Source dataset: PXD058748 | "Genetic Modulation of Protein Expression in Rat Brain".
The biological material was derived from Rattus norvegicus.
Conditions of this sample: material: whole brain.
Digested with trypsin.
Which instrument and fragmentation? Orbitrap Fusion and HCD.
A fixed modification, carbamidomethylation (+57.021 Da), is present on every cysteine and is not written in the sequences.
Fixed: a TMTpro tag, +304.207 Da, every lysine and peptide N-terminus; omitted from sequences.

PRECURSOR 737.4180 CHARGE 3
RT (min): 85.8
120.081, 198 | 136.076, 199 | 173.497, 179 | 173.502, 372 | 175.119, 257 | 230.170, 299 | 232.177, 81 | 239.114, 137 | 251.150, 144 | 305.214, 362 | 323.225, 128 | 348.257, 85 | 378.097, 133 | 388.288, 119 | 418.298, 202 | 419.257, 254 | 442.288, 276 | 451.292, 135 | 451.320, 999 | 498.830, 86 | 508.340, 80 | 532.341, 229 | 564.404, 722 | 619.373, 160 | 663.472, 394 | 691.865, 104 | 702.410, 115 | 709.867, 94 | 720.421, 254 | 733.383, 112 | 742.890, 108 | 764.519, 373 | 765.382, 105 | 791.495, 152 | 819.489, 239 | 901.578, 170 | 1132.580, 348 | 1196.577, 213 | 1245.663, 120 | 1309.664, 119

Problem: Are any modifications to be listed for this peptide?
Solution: Yes, the following: oxidation on M6.

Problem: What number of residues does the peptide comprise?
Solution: A total of 14 residues.

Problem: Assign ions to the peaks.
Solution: 451.320 -> y1 +K; 564.404 -> y2 +L; 663.472 -> y3 +V; 764.519 -> y4 +T; 901.578 -> y5 +H; 451.292 -> y5 2+; 419.257 -> b1 +N; 532.341 -> b2 +L; 619.373 -> b3 +S; 720.421 -> b4 +T; 819.489 -> b5 +V; 1196.577 -> b8 +M[Oxidation]DD; 1309.664 -> b9 +I; 442.288 -> y5-H2O 2+; 498.830 -> y6-H2O 2+; 702.410 -> b4-H2O; 1132.580 -> b8-CH4SO; 1245.663 -> b9-CH4SO; 765.382 -> b11-H2O 2+; 791.495 -> a5; 239.114 -> internal HT; 251.150 -> internal IH; 378.097 -> internal M[Oxidation]DD; 305.214 -> tag ion

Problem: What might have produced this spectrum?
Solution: {"NLSTVM[Oxidation]DDIHTVLK": 0.99}

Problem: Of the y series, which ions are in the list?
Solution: y1, y2, y3, y4 and y5.

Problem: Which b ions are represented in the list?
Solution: b1, b2, b3, b4, b5, b8 and b9.